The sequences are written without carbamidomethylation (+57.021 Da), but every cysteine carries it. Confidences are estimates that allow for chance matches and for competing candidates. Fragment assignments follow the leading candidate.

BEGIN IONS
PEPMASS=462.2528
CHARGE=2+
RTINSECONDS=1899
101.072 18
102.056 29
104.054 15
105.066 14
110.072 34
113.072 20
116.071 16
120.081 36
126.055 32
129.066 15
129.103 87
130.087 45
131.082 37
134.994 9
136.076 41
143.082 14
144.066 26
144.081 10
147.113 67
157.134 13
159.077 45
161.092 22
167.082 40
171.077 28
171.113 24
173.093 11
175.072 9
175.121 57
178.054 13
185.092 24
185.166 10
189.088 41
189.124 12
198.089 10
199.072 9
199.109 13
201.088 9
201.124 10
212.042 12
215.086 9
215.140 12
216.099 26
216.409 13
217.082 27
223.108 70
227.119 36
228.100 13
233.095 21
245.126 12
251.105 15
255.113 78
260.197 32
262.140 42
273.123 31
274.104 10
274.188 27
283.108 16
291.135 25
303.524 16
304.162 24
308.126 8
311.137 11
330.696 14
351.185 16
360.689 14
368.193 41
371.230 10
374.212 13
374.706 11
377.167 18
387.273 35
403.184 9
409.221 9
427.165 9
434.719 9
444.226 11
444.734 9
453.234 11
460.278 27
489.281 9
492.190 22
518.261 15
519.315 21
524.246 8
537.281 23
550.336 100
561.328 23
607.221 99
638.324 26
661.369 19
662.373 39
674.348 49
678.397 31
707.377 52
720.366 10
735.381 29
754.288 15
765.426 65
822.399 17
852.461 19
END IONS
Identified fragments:
  175.121 y1 +R
  274.188 y2 +V
  387.273 y3 +I
  550.336 y4 +Y
  678.397 y5 +Q
  765.426 y6 +S
  852.461 y7 +S
  159.077 b2 +AS
  661.369 y5-NH3
  374.212 y6-H2O(2+)
  374.706 y6-NH3(2+)
  228.100 b3-H2O
  131.082 a2
  101.072 Q immonium
  136.076 Y immonium
Candidate sequences: {"ASSQYIVR": "confident"}
Modified residues: none | Error: +4.1 ppm | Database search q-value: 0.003 | Protein match: Large ribosomal subunit protein uL2 (rplB, A0ABT6T984) | Position in protein: 265-272

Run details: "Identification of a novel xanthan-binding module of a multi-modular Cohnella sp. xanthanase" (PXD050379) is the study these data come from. Sample origin: Cohnella sp. Sample details: strain: 56 VKM B-36720; genome: JAZDQE000000000; material: culture supernatant (secretome); extract: in-gel tryptic digest. The protein sample was treated with trypsin for digestion. Acquisition details: instrument Q Exactive HF, fragmentation HCD.